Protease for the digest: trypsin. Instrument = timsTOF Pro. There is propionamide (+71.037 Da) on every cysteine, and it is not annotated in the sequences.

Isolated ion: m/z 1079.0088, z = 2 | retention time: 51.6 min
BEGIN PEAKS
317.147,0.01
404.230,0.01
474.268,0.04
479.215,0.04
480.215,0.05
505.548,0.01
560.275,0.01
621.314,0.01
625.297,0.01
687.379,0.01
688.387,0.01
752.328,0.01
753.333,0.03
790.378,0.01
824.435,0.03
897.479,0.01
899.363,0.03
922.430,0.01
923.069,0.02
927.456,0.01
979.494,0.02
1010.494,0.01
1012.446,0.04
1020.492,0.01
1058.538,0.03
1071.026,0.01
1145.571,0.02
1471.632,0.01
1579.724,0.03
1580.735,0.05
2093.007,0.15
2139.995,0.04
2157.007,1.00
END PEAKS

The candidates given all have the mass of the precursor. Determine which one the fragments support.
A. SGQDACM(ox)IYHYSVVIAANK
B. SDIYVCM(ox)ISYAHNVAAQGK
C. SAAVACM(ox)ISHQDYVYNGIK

Selected: B, SDIYVCM(ox)ISYAHNVAAQGK. Tally of matched b and y ions: 0 for A, 11 for B and 0 for C.

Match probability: 99%
Fragment annotation: 474.268 [y5]; 687.379 [y7]; 824.435 [y8]; 1058.538 [y10]; 1145.571 [y11]; 1579.724 [y14]; 790.378 [y14^2+]; 479.215 [b4]; 752.328 [b6]; 899.363 [b7]; 1012.446 [b8]; 621.314 [y12-NH3^2+]; 560.275 [b5-H2O]; 2157.007 [p]; 1580.735 [y14 iso1]